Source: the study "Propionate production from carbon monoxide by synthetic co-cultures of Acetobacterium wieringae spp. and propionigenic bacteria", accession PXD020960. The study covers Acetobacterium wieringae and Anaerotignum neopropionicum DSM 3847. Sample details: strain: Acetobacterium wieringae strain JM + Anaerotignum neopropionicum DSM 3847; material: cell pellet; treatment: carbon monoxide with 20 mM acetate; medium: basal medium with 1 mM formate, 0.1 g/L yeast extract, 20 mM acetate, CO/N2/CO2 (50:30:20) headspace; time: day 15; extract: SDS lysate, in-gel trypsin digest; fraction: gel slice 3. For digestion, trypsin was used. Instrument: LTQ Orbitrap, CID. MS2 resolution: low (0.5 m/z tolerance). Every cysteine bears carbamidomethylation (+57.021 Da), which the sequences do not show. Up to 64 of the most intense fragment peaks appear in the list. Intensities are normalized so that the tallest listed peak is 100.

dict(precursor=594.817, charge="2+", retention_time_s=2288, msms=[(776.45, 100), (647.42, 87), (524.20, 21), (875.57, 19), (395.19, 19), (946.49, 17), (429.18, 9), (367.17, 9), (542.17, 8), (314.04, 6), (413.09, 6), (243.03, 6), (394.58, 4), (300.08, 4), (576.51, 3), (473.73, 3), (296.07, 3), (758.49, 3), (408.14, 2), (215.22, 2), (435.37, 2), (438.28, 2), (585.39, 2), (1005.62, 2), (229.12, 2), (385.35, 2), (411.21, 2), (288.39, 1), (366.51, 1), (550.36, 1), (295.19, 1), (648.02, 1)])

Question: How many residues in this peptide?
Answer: Residue count: 10.

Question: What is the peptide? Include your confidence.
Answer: ELAVEPDFLR
Confidence: secure, 99%

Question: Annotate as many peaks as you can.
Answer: 550.36 y4; 647.42 y5; 776.45 y6; 875.57 y7; 946.49 y8; 473.73 y8++; 243.03 b2; 314.04 b3; 413.09 b4; 542.17 b5; 758.49 y6-H2O; 429.18 y7-H2O++; 296.07 b3-H2O; 395.19 b4-H2O; 524.20 b5-H2O